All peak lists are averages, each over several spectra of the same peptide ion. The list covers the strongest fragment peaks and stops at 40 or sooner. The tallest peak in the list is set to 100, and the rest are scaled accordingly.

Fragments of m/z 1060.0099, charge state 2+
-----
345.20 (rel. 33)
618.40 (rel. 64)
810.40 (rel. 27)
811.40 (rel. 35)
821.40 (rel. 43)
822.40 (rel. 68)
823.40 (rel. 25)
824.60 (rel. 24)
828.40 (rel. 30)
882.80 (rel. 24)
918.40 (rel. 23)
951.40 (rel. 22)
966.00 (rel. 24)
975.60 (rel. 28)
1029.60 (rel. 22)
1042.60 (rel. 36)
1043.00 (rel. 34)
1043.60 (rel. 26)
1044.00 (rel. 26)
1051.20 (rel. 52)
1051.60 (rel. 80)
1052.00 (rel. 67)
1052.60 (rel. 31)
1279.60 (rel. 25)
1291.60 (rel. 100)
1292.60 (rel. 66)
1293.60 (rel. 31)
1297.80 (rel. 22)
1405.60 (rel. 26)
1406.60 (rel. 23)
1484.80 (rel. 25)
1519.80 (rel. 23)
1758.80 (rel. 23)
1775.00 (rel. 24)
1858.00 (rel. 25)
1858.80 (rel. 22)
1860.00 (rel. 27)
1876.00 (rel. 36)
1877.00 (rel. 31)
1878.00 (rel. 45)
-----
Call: AVLASGTNNPENEGFC[Carbamidomethyl]LTPK
P(correct): 0.99
Formula: C90H143N25O32S
Calculated monoisotopic mass: 2118.0052 Da
Order not shown by the fragments: A1-L3, S5-T7, P10-N12, G14-F15, C16-L17, P19-K20
Fragment assignments:
ion	m/z
y3 +TPK	345.20
y5 +C[Carbamidomethyl]L	618.40
y7 +GF	822.40
y8 +E	951.40
y11 +PEN	1291.60
y12 +N	1405.60
y13 +N	1519.80
y16++ +SGT	882.80
y17++ +A	918.40
b9	828.40
b18	1876.00
y18-H2O++	966.00
b9-H2O	810.40
b13-H2O	1279.60
b15-NH3	1484.80
precursor-H2O++	1051.20
y7 iso1	823.40
y11 iso1	1292.60
y12 iso1	1406.60
b18 iso1	1877.00

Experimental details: This one is from Danio rerio. These are CID spectra. The fragment scans are low resolution (about ±0.5 m/z).